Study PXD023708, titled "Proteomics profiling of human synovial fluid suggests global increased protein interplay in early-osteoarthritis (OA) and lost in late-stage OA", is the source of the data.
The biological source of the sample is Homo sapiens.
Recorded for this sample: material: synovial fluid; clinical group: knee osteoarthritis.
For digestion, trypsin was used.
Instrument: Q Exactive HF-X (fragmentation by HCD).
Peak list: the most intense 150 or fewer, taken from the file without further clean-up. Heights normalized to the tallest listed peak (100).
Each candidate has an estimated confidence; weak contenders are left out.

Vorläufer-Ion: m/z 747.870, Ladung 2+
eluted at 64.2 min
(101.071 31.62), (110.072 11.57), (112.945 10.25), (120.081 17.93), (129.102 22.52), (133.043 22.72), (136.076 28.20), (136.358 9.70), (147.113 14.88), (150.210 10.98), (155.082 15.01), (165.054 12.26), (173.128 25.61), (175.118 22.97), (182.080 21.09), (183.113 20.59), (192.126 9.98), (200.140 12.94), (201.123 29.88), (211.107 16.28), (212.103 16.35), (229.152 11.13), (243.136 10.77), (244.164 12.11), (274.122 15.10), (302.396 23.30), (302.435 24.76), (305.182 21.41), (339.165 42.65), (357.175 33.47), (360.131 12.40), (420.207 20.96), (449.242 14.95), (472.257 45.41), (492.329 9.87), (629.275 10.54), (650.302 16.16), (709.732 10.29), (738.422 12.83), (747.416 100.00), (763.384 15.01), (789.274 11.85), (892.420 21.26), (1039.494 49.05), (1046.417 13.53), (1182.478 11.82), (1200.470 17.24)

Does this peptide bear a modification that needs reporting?
Yes, modified as follows: deamidation on N10.

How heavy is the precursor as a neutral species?
1493.725 Da, from (m/z − 1.00728) × 2.

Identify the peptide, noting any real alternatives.
EVQVFEITEN[Deamidated]SAK - firm, 99%

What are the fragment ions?
mz,ion
101.071,imm(Q)
120.081,imm(F)
129.102,y1-H2O+
147.113,y1+
200.140,y2-H2O+
201.123,a2+
211.107,b2-H2O+
305.182,y3+
339.165,b3-H2O+
357.175,b3+
420.207,y4+
650.302,y6+
763.384,y7+
892.420,y8+
1039.494,y9+

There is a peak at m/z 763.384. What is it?
The peak at m/z 763.384 is assigned to y7+, which represents the last 7 residues (ITENSAK), charge 1+.

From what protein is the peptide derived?
Collagen alpha-3(VI) chain (COL6A3, P12111), residues 2994 to 3006.

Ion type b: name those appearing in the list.
b3.

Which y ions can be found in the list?
y1, y3, y4, y6, y7, y8 and y9.